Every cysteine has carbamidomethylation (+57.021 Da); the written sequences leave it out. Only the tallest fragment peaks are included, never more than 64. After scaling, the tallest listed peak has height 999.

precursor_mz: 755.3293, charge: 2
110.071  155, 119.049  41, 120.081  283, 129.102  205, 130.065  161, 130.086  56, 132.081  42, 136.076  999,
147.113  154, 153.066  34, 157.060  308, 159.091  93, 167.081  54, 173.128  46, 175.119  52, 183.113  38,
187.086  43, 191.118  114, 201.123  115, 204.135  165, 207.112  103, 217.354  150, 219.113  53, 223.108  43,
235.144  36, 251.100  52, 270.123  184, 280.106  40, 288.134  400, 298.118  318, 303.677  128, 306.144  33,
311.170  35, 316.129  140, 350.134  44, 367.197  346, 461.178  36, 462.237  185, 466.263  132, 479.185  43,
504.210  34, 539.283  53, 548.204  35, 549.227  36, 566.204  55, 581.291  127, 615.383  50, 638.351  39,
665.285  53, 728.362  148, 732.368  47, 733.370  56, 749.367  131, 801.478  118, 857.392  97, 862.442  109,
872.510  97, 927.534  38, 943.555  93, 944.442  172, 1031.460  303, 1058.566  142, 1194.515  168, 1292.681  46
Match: EWYSSEFDVYGK 0.99
Mass error: -1.3 ppm
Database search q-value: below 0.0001
Measured neutral mass: 1508.644 Da
Residues whose order the peaks leave open: E1-W2
Ions assigned:
- 147.113: y1
- 204.135: y2
- 367.197: y3
- 466.263: y4
- 581.291: y5
- 728.362: y6
- 857.392: y7
- 944.442: y8
- 1031.460: y9
- 1194.515: y10
- 316.129: b2
- 479.185: b3
- 129.102: y1-H2O
- 130.086: y1-NH3
- 298.118: b2-H2O
- 461.178: b3-H2O
- 548.204: b4-H2O
- 288.134: a2
- 223.108: internal-YS-CO
- 251.100: internal-YS
- 120.081: imm F
- 136.076: imm Y
- 159.091: imm W

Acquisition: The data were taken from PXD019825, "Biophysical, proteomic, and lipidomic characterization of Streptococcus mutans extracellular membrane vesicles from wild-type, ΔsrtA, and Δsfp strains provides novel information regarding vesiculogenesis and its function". The sample was sourced from Streptococcus mutans serotype C. Protein cleavage by trypsin. The peptides were measured on Q Exactive HF.